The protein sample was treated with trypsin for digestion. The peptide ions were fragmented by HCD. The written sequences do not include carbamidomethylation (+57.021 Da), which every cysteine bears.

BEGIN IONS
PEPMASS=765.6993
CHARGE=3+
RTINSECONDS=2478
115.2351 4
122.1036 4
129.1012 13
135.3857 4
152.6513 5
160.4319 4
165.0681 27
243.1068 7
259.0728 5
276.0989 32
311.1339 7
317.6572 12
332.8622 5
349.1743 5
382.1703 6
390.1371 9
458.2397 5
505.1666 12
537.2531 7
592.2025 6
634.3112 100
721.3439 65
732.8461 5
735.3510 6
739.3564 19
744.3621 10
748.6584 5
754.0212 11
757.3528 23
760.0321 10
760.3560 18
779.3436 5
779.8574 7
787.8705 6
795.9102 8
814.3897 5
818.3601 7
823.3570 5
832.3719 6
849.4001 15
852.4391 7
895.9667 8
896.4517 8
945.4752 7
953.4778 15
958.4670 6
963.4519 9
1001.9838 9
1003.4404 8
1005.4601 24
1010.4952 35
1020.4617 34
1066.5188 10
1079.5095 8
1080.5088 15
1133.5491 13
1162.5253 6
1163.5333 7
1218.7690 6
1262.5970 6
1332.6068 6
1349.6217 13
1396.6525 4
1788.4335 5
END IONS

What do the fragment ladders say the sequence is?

Precursor m/z 765.6993, charge 3+, neutral mass 2294.076 Da.

Take water plus a proton (19.018) as the start and read the y series from the C-terminus:
y? 349.1743: +330.1565 = residues not identified by this step
y? 537.2531: +188.0788 = a gap (could be G + M, or S + T, in either order)
y? 634.3112: +97.0581 = P
y? 721.3439: +87.0327 = S
y? 849.4001: +128.0562 = Q
y? 963.4519: +114.0518 = N
y? 1020.4617: +57.0098 = G
y? 1133.5491: +113.0874 = L/I
y? 1262.5970: +129.0479 = E
y? 1349.6217: +87.0247 = S
Last y -> MH+ (whole peptide): 945.46 = residues not identified by this step

In the b series, reading runs from the N-terminus and begins at a proton (1.007):
b2 276.0989: +275.0916 = a gap (could be M(+15.99) + Q, in either order)
b3 390.1371: +114.0382 = N
b4 505.1666: +115.0295 = D
b5 592.2025: +87.0359 = S
b7 818.3601: +226.1576 = maybe L/I + L/I
b? 1162.5253: +344.1652 = residues not identified by this step

Joining the ladders at b 818.3601 and y 1349.6217: 128.11 = K

The steps fix <275.0916>NDS<226.1576>KSELGNQSP<188.0788><330.1565>, where a mass stands for residues that they leave open. L = Leu or Ile.

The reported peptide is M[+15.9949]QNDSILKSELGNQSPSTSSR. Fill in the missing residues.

275.0916: M[+15.9949]Q, 275.094 by calculation
226.1576: IL, 226.168 by calculation
188.0788: ST, 188.080 by calculation
330.1565: SSR, 330.165 by calculation
Whole peptide: calculated 2294.081 Da, measured 2294.076.

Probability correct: 99%
Fragment annotation: internal QN = 243.1068; b(2)-17 = 259.0728; b(2) = 276.0989; y(6)^2+ = 317.6572; y(3) = 349.1743; b(3) = 390.1371; b(4) = 505.1666; y(5) = 537.2531; b(5) = 592.2025; y(6) = 634.3112; y(7) = 721.3439; y(14)^2+ = 739.3564; parent-64^3+ = 744.3621; parent-17^3+ = 760.0321; b(14)-17^2+ = 779.3436; b(14)^2+ = 787.8705; y(15)^2+ = 795.9102; b(7) = 818.3601; y(8)-17 = 832.3719; y(8) = 849.4001; y(16)^2+ = 852.4391; y(17)^2+ = 895.9667; y(18)^2+ = 953.4778; y(9) = 963.4519; y(19)-17^2+ = 1001.9838; y(10)-17 = 1003.4404; y(19)^2+ = 1010.4952; y(10) = 1020.4617; y(11) = 1133.5491; b(10) = 1162.5253; b(10) M+1 = 1163.5333; y(12) = 1262.5970; y(13)-17 = 1332.6068; y(13) = 1349.6217